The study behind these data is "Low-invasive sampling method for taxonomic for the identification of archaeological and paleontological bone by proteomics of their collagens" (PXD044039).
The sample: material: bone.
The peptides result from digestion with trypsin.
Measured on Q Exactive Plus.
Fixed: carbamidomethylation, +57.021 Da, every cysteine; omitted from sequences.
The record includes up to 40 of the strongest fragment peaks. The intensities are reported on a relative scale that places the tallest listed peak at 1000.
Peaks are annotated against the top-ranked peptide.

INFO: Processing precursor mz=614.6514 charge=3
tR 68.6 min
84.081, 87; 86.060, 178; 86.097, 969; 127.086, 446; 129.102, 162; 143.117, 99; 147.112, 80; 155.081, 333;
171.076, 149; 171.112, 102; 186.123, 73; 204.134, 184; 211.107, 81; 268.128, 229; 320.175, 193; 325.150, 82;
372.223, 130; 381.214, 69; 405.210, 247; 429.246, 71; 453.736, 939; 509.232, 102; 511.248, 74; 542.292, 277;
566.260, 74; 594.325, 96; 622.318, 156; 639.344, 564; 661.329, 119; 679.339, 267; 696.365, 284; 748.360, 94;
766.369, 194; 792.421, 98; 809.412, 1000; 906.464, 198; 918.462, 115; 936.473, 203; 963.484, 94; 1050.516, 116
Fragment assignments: y1 +K 147.112, y2 +G 204.134, y4 +PA 372.223, y5 +G 429.246, y6 +P[+15.9949] 542.292, y7 +P 639.344, y7 2+ 320.175, y8 +G 696.365, y9 +P[+15.9949] 809.412, y9 2+ 405.210, y10 +P 906.464, y10 2+ 453.736, y11 +G 963.484, y12 +S 1050.516, b2 +IG 171.112, b4 +PP[+15.9949] 381.214, b7 +GPS 622.318, b8 +G 679.339, b9 +I 792.421, b11 +SG 936.473, y1-H2O 129.102, y2-H2O 186.123, b8-H2O 661.329, b11-H2O 918.462, a2 143.117, a7 594.325, internal GP-CO 127.086, internal GP 155.081, internal P[+15.9949]G 171.076, internal PP[+15.9949] 211.107, internal GPP[+15.9949] 268.128, internal GPP[+15.9949]G 325.150, internal PP[+15.9949]GPSG 509.232, imm K-NH3 84.081, imm L/I 86.097
Best match: IGPP[+15.9949]GPSGISGPP[+15.9949]GPP[+15.9949]GPAGK
Conf.: moderate
Precursor neutral mass: 1840.932 Da